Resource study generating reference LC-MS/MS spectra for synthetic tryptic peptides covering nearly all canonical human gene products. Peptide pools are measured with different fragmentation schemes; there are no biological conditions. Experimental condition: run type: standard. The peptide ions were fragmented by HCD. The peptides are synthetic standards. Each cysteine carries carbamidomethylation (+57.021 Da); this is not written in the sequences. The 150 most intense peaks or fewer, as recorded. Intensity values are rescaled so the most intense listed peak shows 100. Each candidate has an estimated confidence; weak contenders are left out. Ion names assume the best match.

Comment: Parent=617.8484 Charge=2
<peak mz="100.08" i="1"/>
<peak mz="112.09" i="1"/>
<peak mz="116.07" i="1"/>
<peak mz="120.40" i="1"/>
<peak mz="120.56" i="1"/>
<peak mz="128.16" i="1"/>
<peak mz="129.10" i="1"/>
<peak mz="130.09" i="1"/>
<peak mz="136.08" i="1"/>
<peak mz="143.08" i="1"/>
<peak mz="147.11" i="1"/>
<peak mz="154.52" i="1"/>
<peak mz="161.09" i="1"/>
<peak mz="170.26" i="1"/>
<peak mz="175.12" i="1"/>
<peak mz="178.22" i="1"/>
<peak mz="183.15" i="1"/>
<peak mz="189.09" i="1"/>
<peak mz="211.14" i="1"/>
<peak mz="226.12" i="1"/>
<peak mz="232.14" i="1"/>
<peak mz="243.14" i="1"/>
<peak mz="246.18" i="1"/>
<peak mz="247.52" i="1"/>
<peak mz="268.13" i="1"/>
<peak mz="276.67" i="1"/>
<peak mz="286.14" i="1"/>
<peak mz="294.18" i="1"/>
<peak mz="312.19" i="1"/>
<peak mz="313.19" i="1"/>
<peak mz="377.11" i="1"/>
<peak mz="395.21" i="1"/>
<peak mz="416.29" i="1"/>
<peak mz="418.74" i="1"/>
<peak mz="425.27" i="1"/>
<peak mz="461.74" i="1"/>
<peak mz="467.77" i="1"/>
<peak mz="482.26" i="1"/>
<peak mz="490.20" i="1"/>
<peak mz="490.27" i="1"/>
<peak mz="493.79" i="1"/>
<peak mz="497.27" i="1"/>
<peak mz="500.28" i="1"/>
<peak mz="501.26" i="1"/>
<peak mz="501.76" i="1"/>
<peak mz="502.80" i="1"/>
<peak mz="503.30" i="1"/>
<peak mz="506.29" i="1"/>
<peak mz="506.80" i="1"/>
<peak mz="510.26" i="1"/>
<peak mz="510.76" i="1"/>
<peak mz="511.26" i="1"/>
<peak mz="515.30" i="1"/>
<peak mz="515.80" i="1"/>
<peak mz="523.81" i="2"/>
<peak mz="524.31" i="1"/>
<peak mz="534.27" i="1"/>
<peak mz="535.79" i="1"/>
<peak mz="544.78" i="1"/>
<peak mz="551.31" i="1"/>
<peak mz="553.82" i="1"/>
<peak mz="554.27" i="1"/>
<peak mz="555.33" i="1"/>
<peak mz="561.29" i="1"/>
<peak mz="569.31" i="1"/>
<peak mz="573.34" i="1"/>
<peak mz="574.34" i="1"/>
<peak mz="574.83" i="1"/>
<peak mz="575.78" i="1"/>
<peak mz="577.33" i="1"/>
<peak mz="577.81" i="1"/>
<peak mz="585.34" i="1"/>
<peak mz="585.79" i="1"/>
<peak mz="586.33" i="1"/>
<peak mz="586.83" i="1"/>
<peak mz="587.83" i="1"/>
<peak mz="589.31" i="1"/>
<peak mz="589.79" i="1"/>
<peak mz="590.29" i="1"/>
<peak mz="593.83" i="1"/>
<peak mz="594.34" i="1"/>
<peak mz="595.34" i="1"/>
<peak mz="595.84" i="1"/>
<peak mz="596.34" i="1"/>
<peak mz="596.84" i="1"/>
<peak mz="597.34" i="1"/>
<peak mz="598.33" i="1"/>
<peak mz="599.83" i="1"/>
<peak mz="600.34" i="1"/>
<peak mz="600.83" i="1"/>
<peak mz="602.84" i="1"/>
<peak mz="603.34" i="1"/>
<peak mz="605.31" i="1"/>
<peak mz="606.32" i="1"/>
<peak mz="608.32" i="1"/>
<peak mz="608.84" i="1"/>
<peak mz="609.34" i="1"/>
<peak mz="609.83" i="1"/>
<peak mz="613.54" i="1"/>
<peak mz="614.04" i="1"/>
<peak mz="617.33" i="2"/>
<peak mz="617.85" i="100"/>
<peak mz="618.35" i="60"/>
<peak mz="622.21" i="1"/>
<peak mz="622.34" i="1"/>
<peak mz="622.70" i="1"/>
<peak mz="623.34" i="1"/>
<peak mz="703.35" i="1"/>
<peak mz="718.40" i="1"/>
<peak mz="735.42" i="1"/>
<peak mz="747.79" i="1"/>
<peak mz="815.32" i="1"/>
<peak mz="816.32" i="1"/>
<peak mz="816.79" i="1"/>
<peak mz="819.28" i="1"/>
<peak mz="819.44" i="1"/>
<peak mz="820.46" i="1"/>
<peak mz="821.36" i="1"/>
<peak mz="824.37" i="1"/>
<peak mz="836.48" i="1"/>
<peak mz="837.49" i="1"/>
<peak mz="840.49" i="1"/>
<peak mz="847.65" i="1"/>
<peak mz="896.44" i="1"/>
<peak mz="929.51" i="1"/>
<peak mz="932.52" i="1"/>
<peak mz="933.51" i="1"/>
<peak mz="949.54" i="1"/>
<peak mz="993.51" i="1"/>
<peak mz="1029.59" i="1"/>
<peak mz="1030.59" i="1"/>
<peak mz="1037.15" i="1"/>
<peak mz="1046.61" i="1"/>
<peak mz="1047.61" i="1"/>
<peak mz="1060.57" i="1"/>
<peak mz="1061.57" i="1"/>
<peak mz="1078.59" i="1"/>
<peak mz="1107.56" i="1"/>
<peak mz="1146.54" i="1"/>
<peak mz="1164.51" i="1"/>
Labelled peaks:
175.12,y1+ +R
232.14,y2+ +G
395.21,y3+ +Y
551.31,y4+ +R
622.34,y5+ +A
735.42,y6+ +I
836.48,y7+ +T
418.74,y7++
949.54,y8+ +I
1046.61,y9+ +P
523.81,y9++
574.34,y10++ +T
189.09,b2+ +ST
286.14,b3+ +P
500.28,b5+ +IT
840.49,b8+ +IAR
1060.57,b10+ +YG
534.27,y4-NH3+
605.31,y5-NH3+
718.40,y6-NH3+
819.44,y7-NH3+
932.52,y8-NH3+
1029.59,y9-NH3+
515.30,y9-NH3++
268.13,b3-H2O+
482.26,b5-H2O+
595.34,b6-H2O+
161.09,a2+
608.84,prec-H2O++
617.85,prec++
183.15,internal PI-CO
211.14,internal PI
294.18,internal TPI-H2O
312.19,internal TPI
112.09,imm R-NH3
136.08,imm Y
515.80,y9-NH3++ M+1
524.31,y9++ M+1
606.32,y5-NH3+ M+1
609.34,prec-H2O++ M+1
618.35,prec++ M+1
623.34,y5+ M+1
837.49,y7+ M+1
1030.59,y9-NH3+ M+1
1047.61,y9+ M+1
1061.57,b10+ M+1
Proposed peptide: STPITIARYGR
Confidence: 0.99
Modifications: none; Chemical formula: C54H91N17O16; Calculated mass: 1233.6830 Da; Precursor mass error: -0.6 ppm; Bonds covered: 10 of 10; Neutral mass: 1233.682 Da; Residues the ladder does not order: none